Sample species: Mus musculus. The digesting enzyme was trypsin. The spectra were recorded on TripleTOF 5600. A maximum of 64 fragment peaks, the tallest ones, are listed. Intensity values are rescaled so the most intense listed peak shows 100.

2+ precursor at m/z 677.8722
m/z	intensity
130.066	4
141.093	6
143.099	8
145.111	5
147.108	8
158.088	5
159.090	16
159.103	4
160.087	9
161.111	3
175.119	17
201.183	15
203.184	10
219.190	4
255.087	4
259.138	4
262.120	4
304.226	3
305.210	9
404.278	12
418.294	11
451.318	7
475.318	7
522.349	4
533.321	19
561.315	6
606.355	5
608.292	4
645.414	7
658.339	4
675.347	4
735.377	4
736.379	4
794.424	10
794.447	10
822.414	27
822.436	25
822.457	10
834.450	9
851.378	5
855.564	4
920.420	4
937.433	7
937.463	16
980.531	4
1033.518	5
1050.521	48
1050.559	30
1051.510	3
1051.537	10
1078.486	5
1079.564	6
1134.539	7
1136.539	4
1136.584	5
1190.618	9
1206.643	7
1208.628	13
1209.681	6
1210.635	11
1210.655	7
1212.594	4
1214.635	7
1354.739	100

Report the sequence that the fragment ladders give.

Precursor m/z 677.8722, charge 2+, neutral mass 1353.730 Da.

Reading the y ions from the C-terminus, with water plus a proton (19.018) as the start:
y1 175.119: +156.101 = R
y(n) 561.315: +386.196 = an unresolved gap
y(n) 675.347: +114.032 = N
Between the last y ion and the whole peptide (MH+): 679.39 = an unresolved gap

b series, N-terminal residue first, counted from a proton (1.007):
b1 418.294: +417.287 = L/I with the terminal +304.21
b2 533.321: +115.027 = D
b4 794.424: +261.103 = a gap (could be F + N, in either order)
b6 1079.564: +285.140 = a gap (could be E + R, or V + W, in either order)
From the final b ion to the whole peptide (MH+ minus water): 257.16 = a gap (could be R + T, in either order)

Given the precursor mass, the b ion at 533.321 and the y ion at 675.347 break bonds that are 147.08 apart: F
Given the precursor mass, the b ion at 1079.564 and the y ion at 175.119 break bonds that are 101.06 apart: T

What the steps support is [+304.2054]-LDFN<285.140>TR; they leave the rest open. L is written for L/I.

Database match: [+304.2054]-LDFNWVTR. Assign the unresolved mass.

285.140 = WV (calculated 285.148)
Its calculated mass is 1353.735 Da, and the precursor gives 1353.730.

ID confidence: 99%
Assignments: 175.119 y1, 561.315 y4, 675.347 y5, 822.436 y6, 937.463 y7, 418.294 b1, 533.321 b2, 794.424 b4, 980.531 b5, 1079.564 b6, 259.138 y2-NH3, 658.339 y5-NH3, 920.420 y7-NH3, 1354.739 prec, 159.090 imm(W), 305.210 whole tag